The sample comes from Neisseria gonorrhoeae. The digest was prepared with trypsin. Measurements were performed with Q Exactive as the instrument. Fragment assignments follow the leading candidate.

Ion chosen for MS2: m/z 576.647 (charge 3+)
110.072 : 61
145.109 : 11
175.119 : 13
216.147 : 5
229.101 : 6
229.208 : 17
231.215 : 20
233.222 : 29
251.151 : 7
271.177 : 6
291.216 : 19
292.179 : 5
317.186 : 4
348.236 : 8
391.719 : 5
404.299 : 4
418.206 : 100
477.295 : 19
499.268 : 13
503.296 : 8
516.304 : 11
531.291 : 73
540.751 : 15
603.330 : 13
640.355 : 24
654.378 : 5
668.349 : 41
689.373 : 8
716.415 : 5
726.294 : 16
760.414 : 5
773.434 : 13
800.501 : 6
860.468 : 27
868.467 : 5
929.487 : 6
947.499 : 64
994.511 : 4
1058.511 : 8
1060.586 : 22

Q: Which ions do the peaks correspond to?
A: imm H (110.072) | tag ion (145.109) | y1 (175.119) | b1 (216.147) | int. PM (229.101) | int. LH (251.151) | y2-NH3 (271.177) | b3 (418.206) | y4-NH3 (499.268) | a4 (503.296) | b4 (531.291) | y5 (603.330) | a5 (640.355) | b5 (668.349) | y6 (716.415) | y7 (773.434) | y8 (860.468) | b7 (868.467) | y9-H2O (929.487) | y9 (947.499) | b9-H2O (994.511) | y10 (1060.586)

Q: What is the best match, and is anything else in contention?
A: [+144.1021]-ASDLHLSSGISPMIR [0.99]

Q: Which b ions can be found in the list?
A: b1, b3, b4, b5 and b7.

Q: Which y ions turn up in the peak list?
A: y1, y5, y6, y7, y8, y9 and y10.

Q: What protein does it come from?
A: Twitching motility/pilus retraction protein (pilT_5, A0A378W2J3), residues 15 to 29.